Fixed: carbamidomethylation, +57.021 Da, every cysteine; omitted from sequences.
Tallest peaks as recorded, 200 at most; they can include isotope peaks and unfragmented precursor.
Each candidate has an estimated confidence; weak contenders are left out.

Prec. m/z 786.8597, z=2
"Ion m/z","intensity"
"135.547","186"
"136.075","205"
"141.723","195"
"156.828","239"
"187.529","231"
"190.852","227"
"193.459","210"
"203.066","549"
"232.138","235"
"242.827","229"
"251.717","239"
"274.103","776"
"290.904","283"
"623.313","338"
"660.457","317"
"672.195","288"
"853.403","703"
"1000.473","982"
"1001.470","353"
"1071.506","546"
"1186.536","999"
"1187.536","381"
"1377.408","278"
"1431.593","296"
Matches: {"SDALDAFETVYGER": "99%"}
Calculated monoisotopic mass: 1571.7104 Da; Precursor mass error: -3.5 ppm; Explained intensity: 63%; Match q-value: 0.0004; Protein: 4Fe-4S ferredoxin, iron-sulfur binding domain protein (Fjoh_1635, A5FJF2); Protein positions: 219-232; Neutral mass: 1571.705 Da; Cleavage: one end was not made by the enzyme
Fragment matches: imm(Y) = 136.075; b2+ = 203.066; b3+ = 274.103; y5+ = 623.313; y7+ = 853.403; y8+ = 1000.473; y8+ iso1 = 1001.470; y9+ = 1071.506; y10+ = 1186.536; y10+ iso1 = 1187.536

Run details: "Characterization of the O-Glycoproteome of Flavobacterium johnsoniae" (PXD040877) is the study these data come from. Organism of origin: Flavobacterium johnsoniae UW101. Sample conditions: strain: UW101; extract: SDS-PAGE gel bands, trypsin digest. Digest: trypsin. Instrument: Orbitrap Fusion Lumos.